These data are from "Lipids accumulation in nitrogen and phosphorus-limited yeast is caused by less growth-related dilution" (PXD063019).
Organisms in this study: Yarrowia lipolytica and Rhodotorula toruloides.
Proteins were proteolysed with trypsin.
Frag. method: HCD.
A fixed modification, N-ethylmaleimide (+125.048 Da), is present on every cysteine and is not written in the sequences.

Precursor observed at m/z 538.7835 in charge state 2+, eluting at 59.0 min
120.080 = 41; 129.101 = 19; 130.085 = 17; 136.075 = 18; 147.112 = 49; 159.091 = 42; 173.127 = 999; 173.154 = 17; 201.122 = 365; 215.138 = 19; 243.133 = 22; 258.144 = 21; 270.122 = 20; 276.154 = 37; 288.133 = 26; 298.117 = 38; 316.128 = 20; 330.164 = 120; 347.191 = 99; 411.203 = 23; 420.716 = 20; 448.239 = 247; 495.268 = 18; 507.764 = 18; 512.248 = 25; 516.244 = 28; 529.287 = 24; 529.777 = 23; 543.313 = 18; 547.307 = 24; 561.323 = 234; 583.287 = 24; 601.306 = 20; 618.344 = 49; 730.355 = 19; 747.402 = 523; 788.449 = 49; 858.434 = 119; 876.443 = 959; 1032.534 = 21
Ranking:
- SLEWLTAEK [high]
PTMs: none; Molecular formula: C49H77N11O16; Precursor error: -2.3 ppm; Intensity explained: 91%; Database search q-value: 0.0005
Peak labels: 147.112 (y1), 276.154 (y2), 347.191 (y3), 448.239 (y4), 561.323 (y5), 747.402 (y6), 876.443 (y7), 495.268 (y8(2+)), 201.122 (b2), 330.164 (b3), 516.244 (b4), 129.101 (y1-H2O), 130.085 (y1-NH3), 258.144 (y2-H2O), 543.313 (y5-H2O), 858.434 (y7-H2O), 173.127 (a2), 529.777 (precursor-H2O(2+)), 215.138 (internal-LT), 243.133 (internal-LE), 288.133 (internal-EW-CO), 298.117 (internal-EW-H2O), 316.128 (internal-EW), 159.091 (immonium W)